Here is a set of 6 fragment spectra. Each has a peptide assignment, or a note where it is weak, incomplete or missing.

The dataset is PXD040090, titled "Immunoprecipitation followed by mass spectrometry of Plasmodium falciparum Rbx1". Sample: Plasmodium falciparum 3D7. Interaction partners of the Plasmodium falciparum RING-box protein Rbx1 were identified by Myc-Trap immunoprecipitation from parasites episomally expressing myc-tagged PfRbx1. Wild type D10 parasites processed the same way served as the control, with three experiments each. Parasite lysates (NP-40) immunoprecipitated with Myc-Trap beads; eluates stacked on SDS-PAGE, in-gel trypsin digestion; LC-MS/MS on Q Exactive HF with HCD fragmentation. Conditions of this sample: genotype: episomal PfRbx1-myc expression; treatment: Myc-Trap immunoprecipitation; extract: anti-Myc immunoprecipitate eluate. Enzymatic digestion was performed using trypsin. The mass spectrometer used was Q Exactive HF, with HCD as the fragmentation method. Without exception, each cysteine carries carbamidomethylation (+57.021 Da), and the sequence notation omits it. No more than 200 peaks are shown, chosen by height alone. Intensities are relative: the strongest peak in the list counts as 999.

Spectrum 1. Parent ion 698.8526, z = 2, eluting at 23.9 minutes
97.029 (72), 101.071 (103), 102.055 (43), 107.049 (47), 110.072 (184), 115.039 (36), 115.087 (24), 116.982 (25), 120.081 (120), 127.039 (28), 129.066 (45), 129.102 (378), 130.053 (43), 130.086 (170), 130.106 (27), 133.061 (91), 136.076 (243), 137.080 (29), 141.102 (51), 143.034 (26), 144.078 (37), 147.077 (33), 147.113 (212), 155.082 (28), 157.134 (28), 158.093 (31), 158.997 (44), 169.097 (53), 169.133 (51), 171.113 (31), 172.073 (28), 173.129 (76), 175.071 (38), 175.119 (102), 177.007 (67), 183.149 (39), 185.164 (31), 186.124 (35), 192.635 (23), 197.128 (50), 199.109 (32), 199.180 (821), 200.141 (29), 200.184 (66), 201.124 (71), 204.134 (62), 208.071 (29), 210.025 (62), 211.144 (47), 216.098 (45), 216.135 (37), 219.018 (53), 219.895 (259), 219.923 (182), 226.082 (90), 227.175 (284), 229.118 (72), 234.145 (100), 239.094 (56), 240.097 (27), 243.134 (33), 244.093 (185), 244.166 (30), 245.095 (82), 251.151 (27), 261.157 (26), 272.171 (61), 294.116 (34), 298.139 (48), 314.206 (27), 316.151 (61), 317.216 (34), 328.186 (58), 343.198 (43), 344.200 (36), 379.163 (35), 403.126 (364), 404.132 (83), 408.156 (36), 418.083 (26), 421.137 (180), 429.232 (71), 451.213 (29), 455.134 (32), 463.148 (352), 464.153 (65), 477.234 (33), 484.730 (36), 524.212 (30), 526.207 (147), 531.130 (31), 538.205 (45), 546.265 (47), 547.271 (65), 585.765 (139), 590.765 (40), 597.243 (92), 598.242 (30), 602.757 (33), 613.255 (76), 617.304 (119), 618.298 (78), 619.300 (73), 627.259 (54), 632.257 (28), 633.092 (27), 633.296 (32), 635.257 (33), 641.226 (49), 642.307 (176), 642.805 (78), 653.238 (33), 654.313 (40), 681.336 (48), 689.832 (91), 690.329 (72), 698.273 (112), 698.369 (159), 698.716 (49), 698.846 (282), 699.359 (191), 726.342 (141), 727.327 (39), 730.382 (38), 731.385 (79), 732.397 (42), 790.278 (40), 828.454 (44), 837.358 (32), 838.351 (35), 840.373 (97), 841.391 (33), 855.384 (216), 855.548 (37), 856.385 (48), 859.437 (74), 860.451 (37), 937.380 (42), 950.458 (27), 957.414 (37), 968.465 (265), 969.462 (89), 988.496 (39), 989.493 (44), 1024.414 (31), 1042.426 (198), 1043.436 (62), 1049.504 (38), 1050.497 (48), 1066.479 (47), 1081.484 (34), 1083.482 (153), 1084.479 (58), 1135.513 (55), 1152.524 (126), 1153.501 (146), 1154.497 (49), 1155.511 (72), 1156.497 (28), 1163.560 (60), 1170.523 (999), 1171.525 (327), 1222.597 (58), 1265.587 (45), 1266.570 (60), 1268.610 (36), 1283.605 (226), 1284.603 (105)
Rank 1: ILSDIELNENSK with a sodium ion in place of a proton (+21.982 Da) (unlocalised) - fairly high
Measured neutral mass: 1395.691 Da
Peak assignments:
| m/z | ion |
|---|---|
| 102.055 | imm(E) |
| 129.102 | y1-18 |
| 130.086 | y1-17 |
| 130.106 | y1-18 M+1 |
| 147.113 | y1 |
| 173.129 | int LS-28 |
| 199.180 | a2 |
| 200.184 | a2 M+1 |
| 201.124 | int LS |
| 216.135 | y2-18 |
| 227.175 | b2 |
| 229.118 | int DI |
| 234.145 | y2 |
| 243.134 | int IE |
| 298.139 | int LSD-18 |
| 314.206 | b3 |
| 316.151 | int LSD |
| 429.232 | b4 |
| 484.730 | y8^2 |
| 585.765 | y10^2 |
| 613.255 | y5 |
| 633.296 | y11-18^2 |
| 642.307 | y11^2 |
| 642.805 | y11^2 M+1 |
| 698.846 | prec^2 |
| 726.342 | y6 |
| 838.351 | y7-17 |
| 855.384 | y7 |
| 856.385 | y7 M+1 |
| 950.458 | y8-18 |
| 968.465 | y8 |
| 969.462 | y8 M+1 |
| 1049.504 | b9 |
| 1083.482 | y9 |
| 1084.479 | y9 M+1 |
| 1152.524 | y10-18 |
| 1153.501 | y10-17 |
| 1154.497 | y10-17 M+1 |
| 1163.560 | b10 |
| 1170.523 | y10 |
| 1171.525 | y10 M+1 |
| 1265.587 | y11-18 |
| 1266.570 | y11-17 |
| 1283.605 | y11 |
| 1284.603 | y11 M+1 |

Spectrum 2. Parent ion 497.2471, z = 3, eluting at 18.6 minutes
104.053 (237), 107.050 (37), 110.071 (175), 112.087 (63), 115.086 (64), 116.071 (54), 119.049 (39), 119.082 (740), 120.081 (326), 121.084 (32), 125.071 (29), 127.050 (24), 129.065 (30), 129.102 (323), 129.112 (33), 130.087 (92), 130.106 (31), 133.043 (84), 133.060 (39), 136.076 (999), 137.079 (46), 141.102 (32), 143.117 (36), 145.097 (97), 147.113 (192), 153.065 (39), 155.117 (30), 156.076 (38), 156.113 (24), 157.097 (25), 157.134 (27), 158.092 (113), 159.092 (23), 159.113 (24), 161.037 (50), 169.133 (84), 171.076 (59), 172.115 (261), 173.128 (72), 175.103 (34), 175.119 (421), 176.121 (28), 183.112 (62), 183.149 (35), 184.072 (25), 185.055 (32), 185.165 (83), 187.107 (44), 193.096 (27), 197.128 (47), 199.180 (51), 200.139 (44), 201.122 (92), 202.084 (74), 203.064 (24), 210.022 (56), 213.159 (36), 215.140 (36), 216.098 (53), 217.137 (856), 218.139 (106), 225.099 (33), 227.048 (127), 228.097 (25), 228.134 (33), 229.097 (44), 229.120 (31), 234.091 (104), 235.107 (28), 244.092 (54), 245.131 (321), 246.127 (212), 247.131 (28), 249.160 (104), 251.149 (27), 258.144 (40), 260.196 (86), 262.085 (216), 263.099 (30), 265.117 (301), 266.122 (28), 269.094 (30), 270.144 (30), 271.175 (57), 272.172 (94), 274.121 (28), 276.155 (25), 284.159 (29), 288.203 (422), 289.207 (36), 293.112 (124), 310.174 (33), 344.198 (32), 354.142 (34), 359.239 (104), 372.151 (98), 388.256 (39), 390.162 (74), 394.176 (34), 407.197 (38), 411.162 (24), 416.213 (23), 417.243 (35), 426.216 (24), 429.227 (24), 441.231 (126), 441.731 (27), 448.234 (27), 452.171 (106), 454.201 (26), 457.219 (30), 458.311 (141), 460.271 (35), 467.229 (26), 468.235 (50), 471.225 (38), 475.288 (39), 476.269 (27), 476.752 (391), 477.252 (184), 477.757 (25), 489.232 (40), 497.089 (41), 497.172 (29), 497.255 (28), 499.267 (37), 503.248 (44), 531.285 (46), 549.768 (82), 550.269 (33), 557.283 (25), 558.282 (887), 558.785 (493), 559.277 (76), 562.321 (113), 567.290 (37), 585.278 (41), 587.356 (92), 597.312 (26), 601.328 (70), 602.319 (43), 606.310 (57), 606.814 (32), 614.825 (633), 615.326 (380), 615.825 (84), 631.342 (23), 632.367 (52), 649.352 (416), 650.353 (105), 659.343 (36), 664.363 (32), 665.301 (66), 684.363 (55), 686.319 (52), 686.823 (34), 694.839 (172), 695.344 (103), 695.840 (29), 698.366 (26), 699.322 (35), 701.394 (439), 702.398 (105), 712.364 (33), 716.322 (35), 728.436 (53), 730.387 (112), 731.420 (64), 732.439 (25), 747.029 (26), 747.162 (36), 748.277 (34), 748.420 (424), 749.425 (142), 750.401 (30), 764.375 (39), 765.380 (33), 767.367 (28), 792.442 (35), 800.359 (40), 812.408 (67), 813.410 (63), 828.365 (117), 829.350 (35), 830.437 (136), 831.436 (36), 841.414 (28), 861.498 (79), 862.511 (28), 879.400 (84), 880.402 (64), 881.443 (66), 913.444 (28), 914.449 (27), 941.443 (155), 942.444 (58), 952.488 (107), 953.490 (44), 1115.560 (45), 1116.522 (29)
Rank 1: unknown
Measured neutral mass: 1488.719 Da

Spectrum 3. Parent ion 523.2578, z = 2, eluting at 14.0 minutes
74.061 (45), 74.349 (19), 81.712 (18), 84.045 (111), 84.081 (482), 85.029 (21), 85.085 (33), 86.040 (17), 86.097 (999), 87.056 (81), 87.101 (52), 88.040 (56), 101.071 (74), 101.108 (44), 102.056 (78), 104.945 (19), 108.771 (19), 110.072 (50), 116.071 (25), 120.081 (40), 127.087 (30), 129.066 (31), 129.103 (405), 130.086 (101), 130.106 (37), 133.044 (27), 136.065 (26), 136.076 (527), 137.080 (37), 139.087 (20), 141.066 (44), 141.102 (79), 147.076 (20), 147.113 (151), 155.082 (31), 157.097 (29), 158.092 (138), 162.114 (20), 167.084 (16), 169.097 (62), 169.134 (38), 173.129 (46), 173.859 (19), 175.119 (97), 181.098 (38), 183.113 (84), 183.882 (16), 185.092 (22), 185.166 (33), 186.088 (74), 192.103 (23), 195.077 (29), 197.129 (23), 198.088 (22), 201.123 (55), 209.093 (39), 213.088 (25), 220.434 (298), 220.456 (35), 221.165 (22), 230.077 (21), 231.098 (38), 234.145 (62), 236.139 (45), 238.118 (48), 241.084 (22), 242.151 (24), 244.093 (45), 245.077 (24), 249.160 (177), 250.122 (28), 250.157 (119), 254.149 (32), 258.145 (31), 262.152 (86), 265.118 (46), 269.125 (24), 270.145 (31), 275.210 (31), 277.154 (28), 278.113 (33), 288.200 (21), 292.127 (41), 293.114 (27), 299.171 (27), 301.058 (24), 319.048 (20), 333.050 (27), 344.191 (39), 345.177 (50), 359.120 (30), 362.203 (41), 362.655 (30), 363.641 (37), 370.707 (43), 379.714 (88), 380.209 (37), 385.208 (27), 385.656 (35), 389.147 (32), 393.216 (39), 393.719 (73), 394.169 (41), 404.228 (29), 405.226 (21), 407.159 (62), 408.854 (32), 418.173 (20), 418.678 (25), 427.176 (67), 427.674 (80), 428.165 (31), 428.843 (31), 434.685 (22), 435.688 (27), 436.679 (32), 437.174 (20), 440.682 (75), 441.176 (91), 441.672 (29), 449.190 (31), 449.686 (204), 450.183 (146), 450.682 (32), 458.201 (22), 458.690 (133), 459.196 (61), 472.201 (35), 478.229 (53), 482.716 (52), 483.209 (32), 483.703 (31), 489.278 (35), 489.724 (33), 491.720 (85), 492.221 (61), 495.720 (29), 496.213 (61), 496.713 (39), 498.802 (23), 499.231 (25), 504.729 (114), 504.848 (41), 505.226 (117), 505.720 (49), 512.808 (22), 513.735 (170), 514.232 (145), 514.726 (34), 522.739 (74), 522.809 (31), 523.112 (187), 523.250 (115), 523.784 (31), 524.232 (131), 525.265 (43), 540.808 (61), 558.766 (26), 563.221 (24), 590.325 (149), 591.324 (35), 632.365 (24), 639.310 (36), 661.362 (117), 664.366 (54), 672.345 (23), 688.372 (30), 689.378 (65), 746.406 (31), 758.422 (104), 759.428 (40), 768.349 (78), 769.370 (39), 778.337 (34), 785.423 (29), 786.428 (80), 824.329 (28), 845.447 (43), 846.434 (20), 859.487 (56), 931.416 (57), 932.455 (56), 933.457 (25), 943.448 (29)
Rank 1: IYENYQSK isolated at M+1 - high
Measured neutral mass: 1044.501 Da (M+1 peak)
Peak assignments:
| m/z | ion |
|---|---|
| 84.045 | imm(E-18) |
| 84.081 | imm(K-17) |
| 85.085 | imm(K-17) M+1 |
| 86.097 | imm(L/I) |
| 87.056 | imm(N) |
| 87.101 | imm(L/I) M+1 |
| 101.071 | imm(Q) |
| 101.108 | imm(K) |
| 102.056 | imm(E) |
| 129.103 | y1-18 |
| 130.086 | y1-17 |
| 130.106 | y1-18 M+1 |
| 136.076 | imm(Y) |
| 137.080 | imm(Y) M+1 |
| 147.113 | y1 |
| 234.145 | y2 |
| 249.160 | a2 |
| 277.154 | b2 |
| 344.191 | y3-18 |
| 345.177 | y3-17 |
| 362.203 | y3 |
| 389.147 | int YEN-18 |
| 407.159 | int YEN |
| 525.265 | y4 |
| 639.310 | y5 |
| 768.349 | y6 |
| 931.416 | y7 |

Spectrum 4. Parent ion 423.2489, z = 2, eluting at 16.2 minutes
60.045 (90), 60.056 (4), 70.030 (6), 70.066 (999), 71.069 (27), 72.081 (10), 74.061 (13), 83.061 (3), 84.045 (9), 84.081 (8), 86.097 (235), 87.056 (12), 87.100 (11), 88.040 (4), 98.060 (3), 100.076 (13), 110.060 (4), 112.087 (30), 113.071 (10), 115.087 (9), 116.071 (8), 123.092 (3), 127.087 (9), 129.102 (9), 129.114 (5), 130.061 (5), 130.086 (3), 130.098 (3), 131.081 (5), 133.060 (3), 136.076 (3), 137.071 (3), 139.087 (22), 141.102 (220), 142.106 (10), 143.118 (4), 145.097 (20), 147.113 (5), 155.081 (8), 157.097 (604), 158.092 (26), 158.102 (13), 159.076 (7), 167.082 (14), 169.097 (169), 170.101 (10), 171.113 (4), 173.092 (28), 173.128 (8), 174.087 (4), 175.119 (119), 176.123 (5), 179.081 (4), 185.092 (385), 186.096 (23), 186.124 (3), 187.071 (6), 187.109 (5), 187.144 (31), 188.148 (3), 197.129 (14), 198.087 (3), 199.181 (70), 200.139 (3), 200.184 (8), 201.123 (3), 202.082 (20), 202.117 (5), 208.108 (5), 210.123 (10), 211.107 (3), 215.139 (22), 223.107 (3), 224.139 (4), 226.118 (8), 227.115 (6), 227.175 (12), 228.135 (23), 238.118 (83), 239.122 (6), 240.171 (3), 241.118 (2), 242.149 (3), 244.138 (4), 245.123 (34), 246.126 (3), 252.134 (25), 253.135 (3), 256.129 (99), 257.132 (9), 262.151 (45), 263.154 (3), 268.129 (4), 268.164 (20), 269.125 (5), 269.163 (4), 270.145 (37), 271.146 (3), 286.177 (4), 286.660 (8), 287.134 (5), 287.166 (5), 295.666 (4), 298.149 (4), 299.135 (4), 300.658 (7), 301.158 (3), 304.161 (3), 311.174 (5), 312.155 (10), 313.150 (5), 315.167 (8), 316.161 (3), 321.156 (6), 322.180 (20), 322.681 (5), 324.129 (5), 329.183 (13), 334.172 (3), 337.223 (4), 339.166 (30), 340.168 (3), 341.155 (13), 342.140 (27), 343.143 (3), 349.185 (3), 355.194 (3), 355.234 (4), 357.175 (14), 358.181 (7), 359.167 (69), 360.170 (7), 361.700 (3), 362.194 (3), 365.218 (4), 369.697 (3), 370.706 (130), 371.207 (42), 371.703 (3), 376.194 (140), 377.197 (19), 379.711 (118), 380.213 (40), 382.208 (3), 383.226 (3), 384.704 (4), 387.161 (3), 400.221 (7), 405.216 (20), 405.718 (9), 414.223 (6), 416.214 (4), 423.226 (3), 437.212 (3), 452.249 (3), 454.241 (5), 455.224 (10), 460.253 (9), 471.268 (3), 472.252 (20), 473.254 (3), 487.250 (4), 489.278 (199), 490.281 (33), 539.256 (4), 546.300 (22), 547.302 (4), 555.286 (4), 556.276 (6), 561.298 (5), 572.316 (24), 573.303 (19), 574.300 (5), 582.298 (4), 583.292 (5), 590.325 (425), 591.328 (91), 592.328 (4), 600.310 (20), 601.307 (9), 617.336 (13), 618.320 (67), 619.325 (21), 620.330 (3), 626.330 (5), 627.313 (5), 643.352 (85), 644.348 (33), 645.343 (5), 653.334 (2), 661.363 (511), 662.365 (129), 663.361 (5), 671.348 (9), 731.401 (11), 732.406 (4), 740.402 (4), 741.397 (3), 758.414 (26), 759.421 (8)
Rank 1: LLEQVSR isolated at M+1 - fairly high
Measured neutral mass: 844.483 Da (M+1 peak)
Peak assignments:
| m/z | ion |
|---|---|
| 60.045 | imm(S) |
| 72.081 | imm(V) |
| 84.045 | imm(E-18) |
| 86.097 | imm(L/I) |
| 87.100 | imm(L/I) M+1 |
| 112.087 | imm(R-17) |
| 129.114 | imm(R) |
| 158.092 | y1-17 |
| 175.119 | y1 |
| 176.123 | y1 M+1 |
| 199.181 | a2 |
| 200.184 | a2 M+1 |
| 227.175 | b2 |
| 244.138 | y2-18 |
| 245.123 | y2-17 |
| 246.126 | y2-17 M+1 |
| 262.151 | y2 |
| 263.154 | y2 M+1 |
| 300.658 | y5-18^2 |
| 301.158 | y5-18^2 M+1 |
| 471.268 | y4-18 |
| 472.252 | y4-17 |
| 473.254 | y4-17 M+1 |
| 489.278 | y4 |
| 490.281 | y4 M+1 |
| 600.310 | y5-18 |
| 601.307 | y5-18 M+1 |
| 618.320 | y5 |
| 619.325 | y5 M+1 |
| 620.330 | y5 M+2 |
| 731.401 | y6 |
| 732.406 | y6 M+1 |

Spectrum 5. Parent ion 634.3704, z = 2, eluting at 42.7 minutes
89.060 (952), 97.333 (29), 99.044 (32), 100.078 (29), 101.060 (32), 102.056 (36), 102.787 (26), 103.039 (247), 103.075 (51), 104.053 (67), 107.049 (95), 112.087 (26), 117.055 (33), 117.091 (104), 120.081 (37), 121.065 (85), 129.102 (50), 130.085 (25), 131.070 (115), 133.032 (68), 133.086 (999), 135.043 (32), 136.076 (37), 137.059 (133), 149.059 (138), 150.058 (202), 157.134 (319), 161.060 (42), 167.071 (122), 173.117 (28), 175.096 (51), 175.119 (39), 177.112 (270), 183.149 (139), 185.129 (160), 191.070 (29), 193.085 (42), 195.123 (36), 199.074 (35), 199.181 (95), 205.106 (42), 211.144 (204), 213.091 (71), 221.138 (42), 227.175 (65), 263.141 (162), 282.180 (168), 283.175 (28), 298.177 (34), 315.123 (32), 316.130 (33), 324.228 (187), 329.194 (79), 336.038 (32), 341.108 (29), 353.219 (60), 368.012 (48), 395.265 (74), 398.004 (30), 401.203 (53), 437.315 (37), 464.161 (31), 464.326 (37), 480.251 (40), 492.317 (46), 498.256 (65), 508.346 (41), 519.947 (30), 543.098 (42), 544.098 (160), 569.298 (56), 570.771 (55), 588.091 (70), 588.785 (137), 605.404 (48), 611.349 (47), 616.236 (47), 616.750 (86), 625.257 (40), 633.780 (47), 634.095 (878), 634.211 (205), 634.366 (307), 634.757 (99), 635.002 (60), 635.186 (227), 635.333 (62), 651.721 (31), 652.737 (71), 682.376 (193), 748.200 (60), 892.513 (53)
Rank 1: AIESPLAPILIM - fairly high
Measured neutral mass: 1266.726 Da
Peak assignments:
| m/z | ion |
|---|---|
| 102.056 | imm(E) |
| 104.053 | imm(M) |
| 150.058 | y1 |
| 157.134 | a2 |
| 185.129 | b2 |
| 263.141 | y2 |
| 401.203 | b4 |
| 498.256 | b5 |
| 634.366 | prec^2 |
| 682.376 | b7 |
| 892.513 | b9 |

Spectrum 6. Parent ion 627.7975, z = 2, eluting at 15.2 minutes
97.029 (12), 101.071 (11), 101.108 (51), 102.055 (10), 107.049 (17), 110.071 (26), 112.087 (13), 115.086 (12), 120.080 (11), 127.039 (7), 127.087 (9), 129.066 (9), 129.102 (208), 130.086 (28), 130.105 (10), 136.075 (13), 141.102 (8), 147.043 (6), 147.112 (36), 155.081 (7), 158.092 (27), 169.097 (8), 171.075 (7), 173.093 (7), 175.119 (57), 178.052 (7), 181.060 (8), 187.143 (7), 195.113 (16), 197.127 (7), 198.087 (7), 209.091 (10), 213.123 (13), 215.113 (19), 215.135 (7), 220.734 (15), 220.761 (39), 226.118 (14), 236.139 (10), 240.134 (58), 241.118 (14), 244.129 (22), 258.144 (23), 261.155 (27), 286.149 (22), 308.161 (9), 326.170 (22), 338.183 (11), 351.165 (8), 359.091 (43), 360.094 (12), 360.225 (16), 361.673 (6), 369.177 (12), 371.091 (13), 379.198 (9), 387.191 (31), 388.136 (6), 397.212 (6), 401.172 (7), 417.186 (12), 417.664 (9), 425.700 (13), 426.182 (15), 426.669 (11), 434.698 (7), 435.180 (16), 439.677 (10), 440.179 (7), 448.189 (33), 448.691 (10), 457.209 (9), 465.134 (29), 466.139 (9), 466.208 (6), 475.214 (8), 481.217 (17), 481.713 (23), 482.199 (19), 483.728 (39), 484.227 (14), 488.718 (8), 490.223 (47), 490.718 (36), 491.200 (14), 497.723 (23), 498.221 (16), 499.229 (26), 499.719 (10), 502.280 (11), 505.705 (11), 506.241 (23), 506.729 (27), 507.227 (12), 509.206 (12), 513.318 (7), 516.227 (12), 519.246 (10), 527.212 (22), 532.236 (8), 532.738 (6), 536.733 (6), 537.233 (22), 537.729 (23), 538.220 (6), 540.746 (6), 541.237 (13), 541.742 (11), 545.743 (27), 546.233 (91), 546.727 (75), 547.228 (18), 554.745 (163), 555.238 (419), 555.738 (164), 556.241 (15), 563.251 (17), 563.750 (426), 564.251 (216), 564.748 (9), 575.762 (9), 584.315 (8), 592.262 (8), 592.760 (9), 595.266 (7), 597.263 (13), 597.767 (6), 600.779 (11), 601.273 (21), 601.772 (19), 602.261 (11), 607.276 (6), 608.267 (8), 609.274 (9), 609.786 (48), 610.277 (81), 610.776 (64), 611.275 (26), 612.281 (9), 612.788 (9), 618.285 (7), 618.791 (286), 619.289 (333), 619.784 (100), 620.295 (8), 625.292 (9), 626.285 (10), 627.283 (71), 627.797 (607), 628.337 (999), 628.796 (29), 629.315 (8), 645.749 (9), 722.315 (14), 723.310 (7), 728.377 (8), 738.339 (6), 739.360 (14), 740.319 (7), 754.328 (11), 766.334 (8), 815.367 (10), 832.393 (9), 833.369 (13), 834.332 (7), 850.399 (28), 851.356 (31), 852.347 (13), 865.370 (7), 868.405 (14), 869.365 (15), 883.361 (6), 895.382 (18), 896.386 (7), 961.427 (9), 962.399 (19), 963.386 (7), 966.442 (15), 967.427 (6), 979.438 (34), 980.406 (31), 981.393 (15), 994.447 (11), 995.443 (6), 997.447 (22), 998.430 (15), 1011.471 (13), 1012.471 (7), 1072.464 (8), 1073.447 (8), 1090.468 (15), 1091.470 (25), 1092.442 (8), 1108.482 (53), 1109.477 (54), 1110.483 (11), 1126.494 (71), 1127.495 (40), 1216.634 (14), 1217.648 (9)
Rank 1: KEEELVEVNK + a calcium ion in place of two protons (+37.947 Da) (site open) - fairly high
Measured neutral mass: 1253.580 Da
Peak assignments:
| m/z | ion |
|---|---|
| 101.108 | a1 |
| 102.055 | imm(E) |
| 129.102 | y1-18 |
| 130.086 | y1-17 |
| 130.105 | y1-18 M+1 |
| 147.112 | y1 |
| 240.134 | b2-18 |
| 241.118 | b2-17 |
| 244.129 | y2-17 |
| 258.144 | b2 |
| 261.155 | y2 |
| 360.225 | y3 |
| 361.673 | y6-17^2 |
| 369.177 | b3-18 |
| 387.191 | b3 |
| 388.136 | int EEE |
| 425.700 | y7-18^2 |
| 439.677 | b7-17^2 |
| 440.179 | b7-17^2 M+1 |
| 448.189 | b7^2 |
| 448.691 | b7^2 M+1 |
| 488.718 | b8-18^2 |
| 490.223 | y8-18^2 |
| 490.718 | y8-17^2 |
| 497.723 | b8^2 |
| 498.221 | b8^2 M+1 |
| 499.229 | y8^2 |
| 509.206 | y4-18 |
| 516.227 | b4 |
| 527.212 | y4 |
| 545.743 | b9-18^2 |
| 546.233 | b9-17^2 |
| 554.745 | b9^2 |
| 555.238 | y9-17^2 |
| 555.738 | y9-17^2 M+1 |
| 556.241 | y9-17^2 M+2 |
| 563.750 | y9^2 |
| 564.251 | y9^2 M+1 |
| 564.748 | y9^2 M+2 |
| 608.267 | y5-18 |
| 618.791 | prec-18^2 |
| 619.289 | prec-17^2 |
| 627.797 | prec^2 |
| 728.377 | b6 |
| 739.360 | y6 |
| 850.399 | y7-18 |
| 868.405 | y7 |
| 966.442 | a8 |
| 979.438 | y8-18 |
| 994.447 | b8 |
| 995.443 | b8 M+1 |
| 997.447 | y8 |
| 1090.468 | b9-18 |
| 1108.482 | b9 |
| 1109.477 | y9-17 |
| 1110.483 | y9-17 M+1 |
| 1126.494 | y9 |
| 1127.495 | y9 M+1 |